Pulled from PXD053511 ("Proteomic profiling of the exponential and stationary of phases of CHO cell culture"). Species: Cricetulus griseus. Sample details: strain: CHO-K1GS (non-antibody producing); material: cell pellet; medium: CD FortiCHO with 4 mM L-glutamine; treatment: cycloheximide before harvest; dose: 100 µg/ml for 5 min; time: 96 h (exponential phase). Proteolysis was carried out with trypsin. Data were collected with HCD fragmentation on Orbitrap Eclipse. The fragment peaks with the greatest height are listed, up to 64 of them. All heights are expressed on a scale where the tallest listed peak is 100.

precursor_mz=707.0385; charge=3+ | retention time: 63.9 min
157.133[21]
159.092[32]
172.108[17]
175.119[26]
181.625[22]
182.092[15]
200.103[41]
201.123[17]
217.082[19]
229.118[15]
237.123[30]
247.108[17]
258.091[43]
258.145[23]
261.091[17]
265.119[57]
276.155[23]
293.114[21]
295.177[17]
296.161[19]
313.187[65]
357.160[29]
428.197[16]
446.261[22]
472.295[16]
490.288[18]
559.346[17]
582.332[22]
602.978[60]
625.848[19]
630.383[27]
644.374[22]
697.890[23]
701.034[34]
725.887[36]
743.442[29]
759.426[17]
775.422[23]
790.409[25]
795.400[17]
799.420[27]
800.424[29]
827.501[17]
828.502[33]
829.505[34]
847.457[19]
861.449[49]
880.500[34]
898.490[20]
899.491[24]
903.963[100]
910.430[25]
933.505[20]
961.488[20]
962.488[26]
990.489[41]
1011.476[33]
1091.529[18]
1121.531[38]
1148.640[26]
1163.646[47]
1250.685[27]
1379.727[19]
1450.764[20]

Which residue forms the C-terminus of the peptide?
Arginine, R.

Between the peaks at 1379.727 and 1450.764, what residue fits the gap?
The difference is 71.037, which corresponds to alanine (A), residue mass 71.037.

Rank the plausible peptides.
1) QALPC(+57.02)VAESPSVHVEVLQR | high, 99%

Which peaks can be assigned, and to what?
- 172.108: a2
- 175.119: y1
- 182.092: b2-H2O
- 200.103: b2
- 295.177: b3-H2O
- 296.161: b3-NH3
- 313.187: b3
- 357.160: internal PC(+57.02)V
- 428.197: internal PC(+57.02)VA
- 490.288: y8²⁺
- 582.332: y10²⁺
- 602.978: y16³⁺
- 625.848: y11²⁺
- 644.374: y5
- 701.034: prec-H2O³⁺
- 725.887: y13²⁺
- 743.442: y6
- 775.422: y14²⁺
- 880.500: y7
- 903.963: y16²⁺
- 1163.646: y10
- 1250.685: y11
- 1379.727: y12
- 1450.764: y13
Likely also present: ALEKVEEVEEDSEALAVEK [z=3] - y2 276.155, y4 446.261, y5 559.346, y6 630.383, y7 759.426, b7 799.420, b8 898.490, y9 961.488